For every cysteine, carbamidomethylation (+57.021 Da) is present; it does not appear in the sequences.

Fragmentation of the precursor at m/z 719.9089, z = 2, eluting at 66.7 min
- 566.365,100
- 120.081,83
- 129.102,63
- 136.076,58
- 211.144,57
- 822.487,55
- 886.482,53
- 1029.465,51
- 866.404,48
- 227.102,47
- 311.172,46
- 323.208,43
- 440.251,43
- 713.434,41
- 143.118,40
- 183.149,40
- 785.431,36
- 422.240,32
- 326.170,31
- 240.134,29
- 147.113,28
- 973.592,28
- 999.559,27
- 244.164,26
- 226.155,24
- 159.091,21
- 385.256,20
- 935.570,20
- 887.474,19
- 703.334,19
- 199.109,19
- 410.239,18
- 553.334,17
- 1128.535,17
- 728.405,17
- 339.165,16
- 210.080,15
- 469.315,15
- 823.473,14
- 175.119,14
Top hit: (+26.02)-LATQLTGPVM(+15.99)PIR (highly likely)
Mods: an acetaldehyde adduct on the N-terminus and oxidation on M10
Calculated mass: 1437.8014 Da
Backbone bonds with an ion: 7 of 12
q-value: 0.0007
Protein match: Large ribosomal subunit protein eL13 (Rpl13, P47963)
Protein positions: 146-158
Organism: Mus musculus
Order not fixed by the main ion series: L1-A2, T3-Q4, P8-M10, P11-I12
Explained peaks:
mz,ion
211.14,b2
822.49,y8-64
886.48,y8
440.25,b4
183.15,a2
785.43,y7
422.24,b4-18
999.56,y9
385.26,y3
935.57,y9-64
553.33,b5
728.41,y6
175.12,y1

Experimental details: Sample source (organism): Mus musculus. Digest: trypsin. Spectra were acquired by HCD fragmentation; the instrument was Q Exactive HF.